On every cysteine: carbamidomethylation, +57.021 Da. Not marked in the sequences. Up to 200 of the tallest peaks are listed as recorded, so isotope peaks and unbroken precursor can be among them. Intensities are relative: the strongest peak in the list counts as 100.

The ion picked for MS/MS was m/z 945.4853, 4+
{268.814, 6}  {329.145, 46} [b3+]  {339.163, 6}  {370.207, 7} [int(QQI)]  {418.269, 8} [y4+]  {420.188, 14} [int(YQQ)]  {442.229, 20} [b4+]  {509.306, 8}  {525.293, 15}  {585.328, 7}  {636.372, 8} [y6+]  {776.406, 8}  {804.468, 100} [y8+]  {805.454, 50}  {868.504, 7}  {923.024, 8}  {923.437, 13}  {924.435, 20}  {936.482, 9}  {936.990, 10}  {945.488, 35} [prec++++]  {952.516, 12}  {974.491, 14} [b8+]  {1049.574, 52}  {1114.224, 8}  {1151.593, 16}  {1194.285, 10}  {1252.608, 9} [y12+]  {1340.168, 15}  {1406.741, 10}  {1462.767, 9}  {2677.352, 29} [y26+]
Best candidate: AQELYQQIKPEALSGTDNAVKELDDAFPAFASAIK
Match probability: 60%
Close rivals: none of these 40%

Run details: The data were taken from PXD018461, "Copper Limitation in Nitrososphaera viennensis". The biological source of the sample is Nitrososphaera viennensis EN76. Sample details: strain: EN76; material: cells; treatment: copper limitation (TETA chelator); time: 13 days; extract: TRIzol protein extract. Digestion protease: trypsin. Spectra were acquired on Q Exactive Plus. Fragments with a clear isotope pattern were recalculated as singly charged ions.